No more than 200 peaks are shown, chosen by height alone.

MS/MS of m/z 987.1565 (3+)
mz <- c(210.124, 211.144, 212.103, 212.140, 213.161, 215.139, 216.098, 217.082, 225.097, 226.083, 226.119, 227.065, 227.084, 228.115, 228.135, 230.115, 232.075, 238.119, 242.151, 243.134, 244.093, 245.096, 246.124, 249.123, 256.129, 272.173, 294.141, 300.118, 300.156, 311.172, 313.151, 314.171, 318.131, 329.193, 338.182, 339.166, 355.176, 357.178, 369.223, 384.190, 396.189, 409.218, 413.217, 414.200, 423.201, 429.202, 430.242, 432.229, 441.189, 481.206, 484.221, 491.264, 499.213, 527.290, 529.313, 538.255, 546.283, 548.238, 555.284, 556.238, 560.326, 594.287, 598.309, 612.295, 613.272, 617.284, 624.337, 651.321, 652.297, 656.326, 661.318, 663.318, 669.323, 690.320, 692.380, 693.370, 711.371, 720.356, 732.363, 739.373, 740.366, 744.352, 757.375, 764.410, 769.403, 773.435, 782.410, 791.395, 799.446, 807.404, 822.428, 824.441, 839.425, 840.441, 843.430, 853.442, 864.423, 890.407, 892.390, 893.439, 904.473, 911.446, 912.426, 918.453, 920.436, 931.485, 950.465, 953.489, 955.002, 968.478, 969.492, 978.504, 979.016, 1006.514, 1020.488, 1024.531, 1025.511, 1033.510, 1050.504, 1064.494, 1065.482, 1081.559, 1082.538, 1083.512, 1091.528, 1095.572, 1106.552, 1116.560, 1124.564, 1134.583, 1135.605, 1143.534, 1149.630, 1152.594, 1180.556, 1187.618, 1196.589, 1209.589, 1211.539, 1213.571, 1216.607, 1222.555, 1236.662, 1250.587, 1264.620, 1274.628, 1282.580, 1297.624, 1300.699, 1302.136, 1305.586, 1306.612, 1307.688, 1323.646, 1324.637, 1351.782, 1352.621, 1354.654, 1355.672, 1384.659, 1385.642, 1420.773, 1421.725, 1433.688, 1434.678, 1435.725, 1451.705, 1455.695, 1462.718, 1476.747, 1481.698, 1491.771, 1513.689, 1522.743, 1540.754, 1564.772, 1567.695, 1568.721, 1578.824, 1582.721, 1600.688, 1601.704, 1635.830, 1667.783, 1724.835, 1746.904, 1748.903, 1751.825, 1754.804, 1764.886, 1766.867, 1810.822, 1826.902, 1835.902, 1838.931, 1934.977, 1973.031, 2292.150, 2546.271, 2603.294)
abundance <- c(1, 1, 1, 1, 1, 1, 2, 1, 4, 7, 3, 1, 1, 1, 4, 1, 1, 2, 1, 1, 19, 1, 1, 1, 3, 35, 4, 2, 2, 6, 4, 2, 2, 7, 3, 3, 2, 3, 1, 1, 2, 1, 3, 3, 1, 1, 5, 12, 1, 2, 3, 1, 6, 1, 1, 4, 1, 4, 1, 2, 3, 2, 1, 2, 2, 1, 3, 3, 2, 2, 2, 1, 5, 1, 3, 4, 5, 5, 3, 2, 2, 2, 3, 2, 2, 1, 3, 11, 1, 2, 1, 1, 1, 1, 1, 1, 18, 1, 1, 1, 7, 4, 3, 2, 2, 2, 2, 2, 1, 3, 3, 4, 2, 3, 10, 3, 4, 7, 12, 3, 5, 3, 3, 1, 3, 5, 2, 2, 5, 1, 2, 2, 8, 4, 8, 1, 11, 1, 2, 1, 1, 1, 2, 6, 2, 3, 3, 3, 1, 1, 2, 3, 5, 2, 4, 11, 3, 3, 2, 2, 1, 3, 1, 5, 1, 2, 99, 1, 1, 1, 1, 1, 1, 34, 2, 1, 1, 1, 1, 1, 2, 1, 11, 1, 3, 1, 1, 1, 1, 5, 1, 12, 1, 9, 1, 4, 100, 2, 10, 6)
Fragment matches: 212.103: GPG internal, 213.161: IV internal, 215.139: EI-CO internal, 216.098: a2, 226.083: b2-H2O, 226.119: APG internal, 227.065: b2-NH3, 227.084: b2-H2O isotope, 228.135: NI internal, 230.115: TGA internal, 232.075: AC[Carbamidomethyl] internal, 238.119: PGT-H2O internal, 243.134: EI internal, 244.093: b2, 245.096: b2 isotope, 256.129: PGT internal, 300.156: ADI internal, 313.151: GPGT internal, 314.171: AEI internal, 339.166: b3-H2O, 357.178: b3, 384.190: PGTGA internal, 396.189: b4-H2O, 414.200: b4, 432.229: y4, 499.213: PGTGAD internal, 548.238: PGTYE internal, 560.326: y5, 652.297: b7-NH3, 661.318: PGTYEI internal, 669.323: b7, 720.356: y6, 791.395: y7, 904.473: y8, 918.453: y17++, 1024.531: y19++, 1106.552: b12-H2O, 1124.564: b12, 1196.589: y10, 1216.607: y24-NH3++, 1264.620: b25++, 1297.624: y11, 1324.637: b14, 1354.654: y12, 1433.688: y13-H2O, 1451.705: y13, 1522.743: y14, 1635.830: y15, 1764.886: y16, 1835.902: y17, 1934.977: y18, 2546.271: y25, 2603.294: y26
Sequence: ENIGPGTGADIVAEIAPGTYEIAC[Carbamidomethyl]KPGMK
Chance of being right: 99%
Monoisotopic mass: 2958.4467 Da
Precursor error: +0.3 ppm
Explained intensity: 41%
Protein: Efem/EfeO family lipoprotein (SRIMR7_29560, A0ABY3Z8D0)
Taxon: Streptomyces rimosus
Order not shown by the fragments: E1-N2, P5-T7, G8-D10, Y20-E21, P26-K29

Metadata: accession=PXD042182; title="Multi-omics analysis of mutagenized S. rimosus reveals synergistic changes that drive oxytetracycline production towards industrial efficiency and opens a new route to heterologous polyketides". Species: Streptomyces rimosus subsp. rimosus. Conditions of this sample: material: cells. Peptides were produced with trypsin as the protease. Data were collected on Q Exactive HF. The peak lists were processed by MaxQuant, which moves fragments of known charge to their 1+ m/z.